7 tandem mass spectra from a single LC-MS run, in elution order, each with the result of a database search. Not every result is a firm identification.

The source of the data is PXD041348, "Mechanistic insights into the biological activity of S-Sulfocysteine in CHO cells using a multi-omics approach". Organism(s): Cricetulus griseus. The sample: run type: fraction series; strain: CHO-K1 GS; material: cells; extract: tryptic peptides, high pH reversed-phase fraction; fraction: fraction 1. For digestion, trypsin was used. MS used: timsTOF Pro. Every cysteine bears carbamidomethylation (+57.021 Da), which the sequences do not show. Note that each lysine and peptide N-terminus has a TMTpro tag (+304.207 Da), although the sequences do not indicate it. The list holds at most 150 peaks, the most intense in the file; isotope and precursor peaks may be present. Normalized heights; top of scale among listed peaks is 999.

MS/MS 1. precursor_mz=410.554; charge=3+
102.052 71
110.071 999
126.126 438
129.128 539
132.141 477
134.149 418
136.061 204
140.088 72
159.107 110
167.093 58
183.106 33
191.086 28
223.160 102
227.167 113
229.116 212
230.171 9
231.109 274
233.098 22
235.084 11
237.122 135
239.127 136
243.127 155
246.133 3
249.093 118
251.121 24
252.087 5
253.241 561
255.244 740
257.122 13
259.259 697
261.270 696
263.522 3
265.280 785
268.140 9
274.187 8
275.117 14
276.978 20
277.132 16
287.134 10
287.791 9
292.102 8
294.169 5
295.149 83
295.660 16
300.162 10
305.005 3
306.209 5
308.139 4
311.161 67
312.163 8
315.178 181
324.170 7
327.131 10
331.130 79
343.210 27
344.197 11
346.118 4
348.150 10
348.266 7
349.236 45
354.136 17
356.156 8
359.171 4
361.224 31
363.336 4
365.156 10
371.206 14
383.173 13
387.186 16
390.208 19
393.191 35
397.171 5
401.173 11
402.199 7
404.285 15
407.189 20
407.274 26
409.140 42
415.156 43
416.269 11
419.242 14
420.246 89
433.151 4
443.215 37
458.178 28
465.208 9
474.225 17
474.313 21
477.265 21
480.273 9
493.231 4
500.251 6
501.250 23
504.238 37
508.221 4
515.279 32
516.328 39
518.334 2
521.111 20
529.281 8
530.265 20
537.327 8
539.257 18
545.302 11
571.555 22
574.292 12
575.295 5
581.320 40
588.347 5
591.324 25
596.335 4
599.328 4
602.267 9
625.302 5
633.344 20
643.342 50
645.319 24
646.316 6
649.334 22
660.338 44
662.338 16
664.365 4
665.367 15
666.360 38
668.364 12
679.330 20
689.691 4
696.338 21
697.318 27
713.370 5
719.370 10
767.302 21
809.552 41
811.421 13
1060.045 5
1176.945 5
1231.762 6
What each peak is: no assignments
Call: unidentified
Observed mass: 1228.640 Da

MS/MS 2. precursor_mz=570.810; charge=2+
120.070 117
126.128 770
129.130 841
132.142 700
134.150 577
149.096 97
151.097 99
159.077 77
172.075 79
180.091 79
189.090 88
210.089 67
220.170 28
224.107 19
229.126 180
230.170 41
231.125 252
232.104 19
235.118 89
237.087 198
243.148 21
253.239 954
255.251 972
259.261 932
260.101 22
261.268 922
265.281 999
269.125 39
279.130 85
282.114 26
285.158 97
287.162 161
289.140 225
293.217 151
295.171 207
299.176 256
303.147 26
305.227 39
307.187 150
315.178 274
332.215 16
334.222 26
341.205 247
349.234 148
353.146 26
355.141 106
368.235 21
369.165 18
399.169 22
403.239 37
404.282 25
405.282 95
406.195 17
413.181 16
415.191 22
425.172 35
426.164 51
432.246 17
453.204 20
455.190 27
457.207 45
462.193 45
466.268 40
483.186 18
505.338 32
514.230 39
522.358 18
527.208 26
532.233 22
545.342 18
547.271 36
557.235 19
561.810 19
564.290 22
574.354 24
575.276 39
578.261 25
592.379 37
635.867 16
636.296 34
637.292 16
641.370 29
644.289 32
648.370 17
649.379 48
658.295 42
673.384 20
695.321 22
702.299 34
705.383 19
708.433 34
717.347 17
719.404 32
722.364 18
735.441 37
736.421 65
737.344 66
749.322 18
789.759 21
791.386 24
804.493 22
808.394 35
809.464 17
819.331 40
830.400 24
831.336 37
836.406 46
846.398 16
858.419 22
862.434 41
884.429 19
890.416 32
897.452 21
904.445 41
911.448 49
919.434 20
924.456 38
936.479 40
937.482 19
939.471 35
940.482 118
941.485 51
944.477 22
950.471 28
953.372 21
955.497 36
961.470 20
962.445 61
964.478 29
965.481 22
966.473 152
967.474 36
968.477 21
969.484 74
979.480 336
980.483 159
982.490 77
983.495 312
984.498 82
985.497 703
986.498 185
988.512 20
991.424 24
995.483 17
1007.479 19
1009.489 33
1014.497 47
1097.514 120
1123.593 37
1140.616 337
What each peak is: 636.30 y6 | 737.34 y7 | 404.28 b1 | 505.34 b2 | 649.38 b4 | 736.42 b5 | 532.23 y5-NH3 | 574.35 b3-H2O | 561.81 precursor-H2O++ | 1140.62 precursor | 126.13 reporter | 129.13 reporter | 132.14 reporter | 134.15 reporter
Call: VTSGSTER
Probability correct: 0.40
Observed mass: 1139.605 Da

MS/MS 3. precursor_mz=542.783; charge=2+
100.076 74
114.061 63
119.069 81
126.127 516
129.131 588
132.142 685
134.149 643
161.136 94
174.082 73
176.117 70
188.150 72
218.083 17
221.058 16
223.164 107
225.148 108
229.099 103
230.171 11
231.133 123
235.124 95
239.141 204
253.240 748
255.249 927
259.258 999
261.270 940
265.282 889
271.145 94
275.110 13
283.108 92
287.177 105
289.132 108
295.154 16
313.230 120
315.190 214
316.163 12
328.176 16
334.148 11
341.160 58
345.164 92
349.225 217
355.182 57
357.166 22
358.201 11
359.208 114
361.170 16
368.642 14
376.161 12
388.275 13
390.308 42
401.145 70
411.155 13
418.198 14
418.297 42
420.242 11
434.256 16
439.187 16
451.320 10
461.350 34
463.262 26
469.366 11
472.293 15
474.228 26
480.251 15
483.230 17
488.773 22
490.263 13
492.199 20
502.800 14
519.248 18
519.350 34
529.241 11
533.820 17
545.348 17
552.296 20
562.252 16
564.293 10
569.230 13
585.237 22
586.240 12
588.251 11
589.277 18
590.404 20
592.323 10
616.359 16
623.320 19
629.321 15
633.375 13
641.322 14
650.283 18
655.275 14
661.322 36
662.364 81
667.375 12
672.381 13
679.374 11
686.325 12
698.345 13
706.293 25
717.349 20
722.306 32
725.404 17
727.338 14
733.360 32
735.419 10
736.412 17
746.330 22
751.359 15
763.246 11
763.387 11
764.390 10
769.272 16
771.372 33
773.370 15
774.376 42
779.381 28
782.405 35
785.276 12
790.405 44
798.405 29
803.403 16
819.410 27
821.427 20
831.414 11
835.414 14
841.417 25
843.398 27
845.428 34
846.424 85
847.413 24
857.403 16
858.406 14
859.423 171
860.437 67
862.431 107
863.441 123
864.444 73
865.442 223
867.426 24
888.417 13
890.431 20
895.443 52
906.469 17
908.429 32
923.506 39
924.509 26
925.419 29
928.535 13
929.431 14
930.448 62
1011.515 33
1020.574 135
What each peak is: no assignments
Call: no peptide assigned
Observed mass: 1083.551 Da

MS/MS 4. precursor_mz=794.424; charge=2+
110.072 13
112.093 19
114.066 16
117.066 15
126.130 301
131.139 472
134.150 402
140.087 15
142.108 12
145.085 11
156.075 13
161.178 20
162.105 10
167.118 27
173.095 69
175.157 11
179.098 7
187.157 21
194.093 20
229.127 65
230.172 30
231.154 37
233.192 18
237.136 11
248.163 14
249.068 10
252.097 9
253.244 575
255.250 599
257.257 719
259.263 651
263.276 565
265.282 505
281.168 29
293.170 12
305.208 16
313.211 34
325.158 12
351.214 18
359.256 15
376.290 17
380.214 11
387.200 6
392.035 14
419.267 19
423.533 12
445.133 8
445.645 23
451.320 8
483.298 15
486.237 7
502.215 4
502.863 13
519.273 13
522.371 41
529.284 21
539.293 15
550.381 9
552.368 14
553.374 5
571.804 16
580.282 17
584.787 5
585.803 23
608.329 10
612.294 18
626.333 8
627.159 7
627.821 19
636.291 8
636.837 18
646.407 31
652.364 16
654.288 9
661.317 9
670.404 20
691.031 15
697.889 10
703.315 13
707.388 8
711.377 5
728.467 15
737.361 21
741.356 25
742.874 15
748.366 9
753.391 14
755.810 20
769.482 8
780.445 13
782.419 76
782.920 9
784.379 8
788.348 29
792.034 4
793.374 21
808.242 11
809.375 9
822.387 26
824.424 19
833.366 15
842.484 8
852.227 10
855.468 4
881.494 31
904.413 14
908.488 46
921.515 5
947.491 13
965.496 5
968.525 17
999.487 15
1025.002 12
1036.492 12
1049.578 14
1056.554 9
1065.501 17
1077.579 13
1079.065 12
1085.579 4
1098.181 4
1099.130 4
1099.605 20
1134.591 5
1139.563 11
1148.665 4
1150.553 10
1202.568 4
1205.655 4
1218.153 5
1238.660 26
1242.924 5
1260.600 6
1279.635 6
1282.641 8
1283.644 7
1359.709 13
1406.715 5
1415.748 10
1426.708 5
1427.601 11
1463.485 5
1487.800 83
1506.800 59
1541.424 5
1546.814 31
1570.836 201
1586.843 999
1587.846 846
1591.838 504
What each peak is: no assignments
Call: unidentified
Observed mass: 1586.833 Da

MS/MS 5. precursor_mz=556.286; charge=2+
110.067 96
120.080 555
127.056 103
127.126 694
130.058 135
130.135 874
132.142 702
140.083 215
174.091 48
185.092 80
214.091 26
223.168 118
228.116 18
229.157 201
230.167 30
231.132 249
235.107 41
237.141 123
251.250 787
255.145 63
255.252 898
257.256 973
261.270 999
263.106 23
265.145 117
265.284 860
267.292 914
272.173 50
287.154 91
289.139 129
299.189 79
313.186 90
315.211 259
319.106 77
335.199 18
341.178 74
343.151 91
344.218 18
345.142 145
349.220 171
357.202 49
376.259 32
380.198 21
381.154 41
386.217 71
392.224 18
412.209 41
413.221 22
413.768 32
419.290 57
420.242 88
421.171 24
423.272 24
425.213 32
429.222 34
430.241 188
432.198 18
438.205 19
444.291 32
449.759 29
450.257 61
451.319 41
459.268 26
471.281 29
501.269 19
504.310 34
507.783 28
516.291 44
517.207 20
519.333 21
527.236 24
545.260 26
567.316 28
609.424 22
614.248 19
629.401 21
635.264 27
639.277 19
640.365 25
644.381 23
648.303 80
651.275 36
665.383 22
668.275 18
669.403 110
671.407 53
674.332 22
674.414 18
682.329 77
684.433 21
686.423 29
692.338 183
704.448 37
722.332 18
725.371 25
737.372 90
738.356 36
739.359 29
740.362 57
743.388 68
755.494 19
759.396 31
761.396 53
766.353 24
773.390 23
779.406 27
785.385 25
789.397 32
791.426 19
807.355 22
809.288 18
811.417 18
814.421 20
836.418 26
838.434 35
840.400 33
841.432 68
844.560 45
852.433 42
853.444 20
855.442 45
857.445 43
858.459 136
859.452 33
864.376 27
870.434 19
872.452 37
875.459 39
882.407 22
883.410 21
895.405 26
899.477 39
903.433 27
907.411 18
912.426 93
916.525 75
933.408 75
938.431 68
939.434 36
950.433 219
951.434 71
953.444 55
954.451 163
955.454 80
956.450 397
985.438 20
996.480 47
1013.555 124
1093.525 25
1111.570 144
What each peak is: no assignments
Call: not identified
Observed mass: 1110.557 Da

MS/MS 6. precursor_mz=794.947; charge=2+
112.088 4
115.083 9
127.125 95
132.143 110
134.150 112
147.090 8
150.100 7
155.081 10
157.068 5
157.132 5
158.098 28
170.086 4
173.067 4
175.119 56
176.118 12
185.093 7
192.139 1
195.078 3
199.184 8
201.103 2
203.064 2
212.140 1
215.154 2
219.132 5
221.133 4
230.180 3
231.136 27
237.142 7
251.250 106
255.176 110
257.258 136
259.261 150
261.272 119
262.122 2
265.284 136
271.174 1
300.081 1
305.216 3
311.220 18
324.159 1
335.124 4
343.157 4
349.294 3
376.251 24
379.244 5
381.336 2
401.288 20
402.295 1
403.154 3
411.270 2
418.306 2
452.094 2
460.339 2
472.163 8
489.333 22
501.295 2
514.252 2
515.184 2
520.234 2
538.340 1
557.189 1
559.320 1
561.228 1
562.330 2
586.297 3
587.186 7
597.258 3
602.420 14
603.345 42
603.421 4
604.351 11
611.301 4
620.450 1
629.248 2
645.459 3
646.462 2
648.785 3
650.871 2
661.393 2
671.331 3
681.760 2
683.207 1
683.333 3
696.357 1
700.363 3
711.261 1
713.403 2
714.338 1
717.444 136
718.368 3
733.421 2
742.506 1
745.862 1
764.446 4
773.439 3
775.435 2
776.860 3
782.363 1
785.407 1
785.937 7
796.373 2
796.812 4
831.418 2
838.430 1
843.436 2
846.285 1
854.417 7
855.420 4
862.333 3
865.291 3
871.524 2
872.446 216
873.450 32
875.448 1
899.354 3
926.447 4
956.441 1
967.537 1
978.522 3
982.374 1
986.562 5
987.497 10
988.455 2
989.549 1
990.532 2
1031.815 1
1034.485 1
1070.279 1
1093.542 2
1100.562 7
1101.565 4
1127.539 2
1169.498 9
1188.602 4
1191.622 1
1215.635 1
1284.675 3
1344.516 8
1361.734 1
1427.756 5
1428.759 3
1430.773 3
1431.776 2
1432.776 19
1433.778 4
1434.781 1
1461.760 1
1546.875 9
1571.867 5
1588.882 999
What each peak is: no assignments
Call: unknown
Observed mass: 1587.879 Da

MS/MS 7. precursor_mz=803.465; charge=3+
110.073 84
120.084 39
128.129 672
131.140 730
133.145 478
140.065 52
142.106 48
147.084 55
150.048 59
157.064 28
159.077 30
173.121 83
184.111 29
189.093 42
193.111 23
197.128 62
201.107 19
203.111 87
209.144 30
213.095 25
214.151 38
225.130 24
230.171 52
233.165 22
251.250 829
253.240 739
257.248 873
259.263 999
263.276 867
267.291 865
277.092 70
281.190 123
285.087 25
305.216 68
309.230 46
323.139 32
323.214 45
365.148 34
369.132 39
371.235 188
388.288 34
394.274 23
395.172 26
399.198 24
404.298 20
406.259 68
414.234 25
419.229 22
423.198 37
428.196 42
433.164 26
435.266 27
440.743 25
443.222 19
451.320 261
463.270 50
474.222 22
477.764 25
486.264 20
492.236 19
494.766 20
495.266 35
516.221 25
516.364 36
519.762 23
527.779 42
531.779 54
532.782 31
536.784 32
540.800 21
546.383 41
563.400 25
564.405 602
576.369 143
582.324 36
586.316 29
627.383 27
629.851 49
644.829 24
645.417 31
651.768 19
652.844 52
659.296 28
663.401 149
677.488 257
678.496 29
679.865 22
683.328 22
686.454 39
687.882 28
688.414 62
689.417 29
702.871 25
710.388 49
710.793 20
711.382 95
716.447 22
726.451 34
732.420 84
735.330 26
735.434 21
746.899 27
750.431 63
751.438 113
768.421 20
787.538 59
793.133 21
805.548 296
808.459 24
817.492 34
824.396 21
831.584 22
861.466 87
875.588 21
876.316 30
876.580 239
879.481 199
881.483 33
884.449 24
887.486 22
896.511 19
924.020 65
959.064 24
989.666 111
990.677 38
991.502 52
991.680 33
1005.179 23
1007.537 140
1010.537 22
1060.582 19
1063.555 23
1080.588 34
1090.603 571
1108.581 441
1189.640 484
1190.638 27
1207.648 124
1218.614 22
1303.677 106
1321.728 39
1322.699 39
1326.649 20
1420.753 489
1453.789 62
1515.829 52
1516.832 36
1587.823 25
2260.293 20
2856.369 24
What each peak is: no assignments
Call: none found
Observed mass: 2407.373 Da
Several fragments fit a peptide of similar m/z: TGLSSEQTVNVLAQILK, charge 3, m/z 803.81; its peaks: 451.32 y1 | 564.41 y2 | 576.37 b3 | 663.40 b4 | 677.49 y3 | 750.43 b5 | 805.55 y4 | 876.58 y5 | 989.67 y6 | 1007.54 b7 | 1108.58 b8 | 1207.65 b9 | 1420.75 b11